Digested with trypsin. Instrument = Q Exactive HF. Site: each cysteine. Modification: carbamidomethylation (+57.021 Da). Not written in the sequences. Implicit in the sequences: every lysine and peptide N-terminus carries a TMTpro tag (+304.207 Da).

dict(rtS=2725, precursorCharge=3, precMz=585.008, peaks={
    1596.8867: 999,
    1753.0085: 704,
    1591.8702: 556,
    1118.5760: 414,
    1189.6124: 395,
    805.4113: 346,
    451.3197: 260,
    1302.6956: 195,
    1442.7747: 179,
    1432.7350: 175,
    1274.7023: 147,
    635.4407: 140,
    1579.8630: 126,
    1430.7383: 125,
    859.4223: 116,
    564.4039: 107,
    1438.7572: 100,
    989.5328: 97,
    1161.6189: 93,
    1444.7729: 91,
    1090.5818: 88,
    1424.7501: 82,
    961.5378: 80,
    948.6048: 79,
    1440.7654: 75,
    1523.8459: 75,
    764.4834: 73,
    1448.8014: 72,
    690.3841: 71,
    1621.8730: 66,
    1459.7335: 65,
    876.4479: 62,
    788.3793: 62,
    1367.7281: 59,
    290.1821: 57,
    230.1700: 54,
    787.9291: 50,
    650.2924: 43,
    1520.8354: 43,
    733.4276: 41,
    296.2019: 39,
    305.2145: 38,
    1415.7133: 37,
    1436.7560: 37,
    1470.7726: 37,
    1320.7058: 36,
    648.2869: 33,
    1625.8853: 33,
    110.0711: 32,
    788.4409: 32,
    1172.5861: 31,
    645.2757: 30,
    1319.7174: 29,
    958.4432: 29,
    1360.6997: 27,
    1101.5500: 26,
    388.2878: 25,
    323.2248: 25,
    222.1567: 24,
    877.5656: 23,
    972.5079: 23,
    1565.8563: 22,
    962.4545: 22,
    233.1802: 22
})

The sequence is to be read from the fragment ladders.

The precursor, m/z 585.008 with charge state 3+, has neutral mass 1752.002 Da.

In the y series, reading runs from the C-terminus and begins at water plus a proton (19.018):
y1 451.3197: +432.3019 = K(+304.21)
y2 564.4039: +113.0842 = L/I
y3 635.4407: +71.0368 = A
y4 764.4834: +129.0427 = E
y5 877.5656: +113.0822 = L/I
y6 948.6048: +71.0392 = A
Subtract the last y ion from the whole peptide (MH+): 804.40 = a stretch that the mass alone does not identify

b ladder from the N-terminus, baseline proton = 1.007:
b(n) 690.3841: +689.3768 = a stretch that the mass alone does not identify
b(n) 805.4113: +115.0272 = D
b(n) 876.4479: +71.0366 = A
b(n) 989.5328: +113.0849 = L/I
b(n) 1118.5760: +129.0432 = E
b(n) 1189.6124: +71.0364 = A
b(n) 1302.6956: +113.0832 = L/I
Subtract the last b ion from the whole peptide (MH+, less water): 432.30 = K(+304.21)

The steps fix <689.3768>DALEALK, where a mass stands for residues that they leave open. Any L could be I.

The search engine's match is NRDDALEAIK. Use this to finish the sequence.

(tmtpro)-NRD weighs 689.378, for the gap of 689.3768.
Peptide mass: 1752.003 Da (calculated).

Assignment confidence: 0.99
Peaks accounted for:
451.3197	y1
564.4039	y2
635.4407	y3
764.4834	y4
877.5656	y5
948.6048	y6
690.3841	b3
805.4113	b4
876.4479	b5
989.5328	b6
1118.5760	b7
1189.6124	b8
1302.6956	b9
788.3793	b4-NH3
859.4223	b5-NH3
972.5079	b6-NH3
1101.5500	b7-NH3
1172.5861	b8-NH3
961.5378	a6
1090.5818	a7
1161.6189	a8
1274.7023	a9
1753.0085	parent
305.2145	cleaved tag